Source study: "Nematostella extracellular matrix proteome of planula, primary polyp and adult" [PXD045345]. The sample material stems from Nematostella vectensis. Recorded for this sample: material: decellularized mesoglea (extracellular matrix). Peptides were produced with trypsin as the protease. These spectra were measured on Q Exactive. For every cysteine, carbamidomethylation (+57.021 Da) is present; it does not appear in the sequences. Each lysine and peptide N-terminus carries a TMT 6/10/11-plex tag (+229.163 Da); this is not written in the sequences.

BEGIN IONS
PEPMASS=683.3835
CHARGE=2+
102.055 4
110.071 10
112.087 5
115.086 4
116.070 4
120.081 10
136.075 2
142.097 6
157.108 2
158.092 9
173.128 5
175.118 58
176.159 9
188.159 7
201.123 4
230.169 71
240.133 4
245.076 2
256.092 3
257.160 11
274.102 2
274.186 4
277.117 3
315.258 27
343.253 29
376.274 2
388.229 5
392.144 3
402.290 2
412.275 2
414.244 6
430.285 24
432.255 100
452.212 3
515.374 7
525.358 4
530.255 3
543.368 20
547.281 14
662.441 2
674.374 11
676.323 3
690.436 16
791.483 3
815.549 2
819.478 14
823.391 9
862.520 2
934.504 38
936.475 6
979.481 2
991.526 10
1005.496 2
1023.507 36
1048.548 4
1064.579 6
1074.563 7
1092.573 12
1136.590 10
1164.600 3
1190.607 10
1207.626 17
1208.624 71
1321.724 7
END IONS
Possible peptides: {"ISIFEDGTVR": "99%"}
Modified residues: only the fixed ones
Calculated monoisotopic mass: 1364.7503 Da
Error: +1.6 ppm
Share of listed intensity explained: 77%
Bonds covered: 9 of 9
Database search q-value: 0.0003
Precursor neutral mass: 1364.752 Da
Order not shown by the fragments: none
Fragment matches: 102.055 (immonium E); 112.087 (immonium R-NH3); 120.081 (immonium F); 157.108 (y1-H2O); 158.092 (y1-NH3); 173.128 (int. SI-CO); 175.118 (y1); 201.123 (int. SI); 230.169 (whole tag); 245.076 (int. ED); 256.092 (int. DGT-H2O); 257.160 (y2-NH3); 274.102 (int. DGT); 274.186 (y2); 277.117 (int. FE); 315.258 (a1); 343.253 (b1); 392.144 (int. FED); 402.290 (a2); 412.275 (b2-H2O); 414.244 (y4-H2O); 430.285 (b2); 432.255 (y4); 515.374 (a3); 525.358 (b3-H2O); 530.255 (y5-NH3); 543.368 (b3); 547.281 (y5); 662.441 (a4); 674.374 (precursor-H2O++); 676.323 (y6); 690.436 (b4); 791.483 (a5); 819.478 (b5); 823.391 (y7); 934.504 (b6); 936.475 (y8); 991.526 (b7); 1005.496 (y9-H2O); 1023.507 (y9); 1064.579 (a8); 1074.563 (b8-H2O); 1092.573 (b8)